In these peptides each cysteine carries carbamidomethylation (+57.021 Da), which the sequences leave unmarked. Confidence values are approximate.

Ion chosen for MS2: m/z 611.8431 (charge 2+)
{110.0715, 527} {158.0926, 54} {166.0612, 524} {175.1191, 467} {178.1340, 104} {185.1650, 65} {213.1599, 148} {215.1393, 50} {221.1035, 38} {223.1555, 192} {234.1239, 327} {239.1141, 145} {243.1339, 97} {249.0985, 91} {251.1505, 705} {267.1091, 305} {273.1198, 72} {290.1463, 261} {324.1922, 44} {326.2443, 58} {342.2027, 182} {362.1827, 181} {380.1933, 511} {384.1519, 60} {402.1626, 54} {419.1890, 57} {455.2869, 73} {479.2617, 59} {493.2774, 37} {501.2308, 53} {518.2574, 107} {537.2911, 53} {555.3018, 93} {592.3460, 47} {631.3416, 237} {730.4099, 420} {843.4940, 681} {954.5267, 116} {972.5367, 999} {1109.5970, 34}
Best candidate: IHEIVLVEDR (confidence 0.99)
Mods: none
Molecular formula: C54H91N15O17
Calculated mass: 1221.6717 Da
Error: -0.1 ppm
Intensity explained: 87%
Backbone bonds with an ion: 9 of 9
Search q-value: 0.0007
Residues the ladder does not order: none
Fragment annotation:
{110.0715, 527}[Imm-H] {158.0926, 54}[y1-NH3] {166.0612, 524}[?] {175.1191, 467}[y1] {178.1340, 104}[?] {185.1650, 65}[internal IV-CO] {213.1599, 148}[internal IV] {215.1393, 50}[internal EI-CO] {221.1035, 38}[?] {223.1555, 192}[a2] {234.1239, 327}[?] {239.1141, 145}[internal HE-CO] {243.1339, 97}[internal EI] {249.0985, 91}[internal HE-H2O] {251.1505, 705}[b2] {267.1091, 305}[internal HE] {273.1198, 72}[y2-NH3] {290.1463, 261}[y2] {324.1922, 44}[internal EIV-H2O] {326.2443, 58}[internal IVL] {342.2027, 182}[internal EIV] {362.1827, 181}[b3-H2O] {380.1933, 511}[b3] {384.1519, 60}[?] {402.1626, 54}[y3-NH3] {419.1890, 57}[y3] {455.2869, 73}[internal EIVL] {479.2617, 59}[internal HEIV] {493.2774, 37}[b4] {501.2308, 53}[y4-NH3] {518.2574, 107}[y4] {537.2911, 53}[?] {555.3018, 93}[y9^2+] {592.3460, 47}[b5] {631.3416, 237}[y5] {730.4099, 420}[y6] {843.4940, 681}[y7] {954.5267, 116}[y8-H2O] {972.5367, 999}[y8] {1109.5970, 34}[y9]

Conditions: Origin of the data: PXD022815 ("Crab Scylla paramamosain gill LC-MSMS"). Taxonomy: Scylla paramamosain. Enzymatic digestion was performed using trypsin. Instrument and fragmentation method: Orbitrap Fusion Lumos, HCD.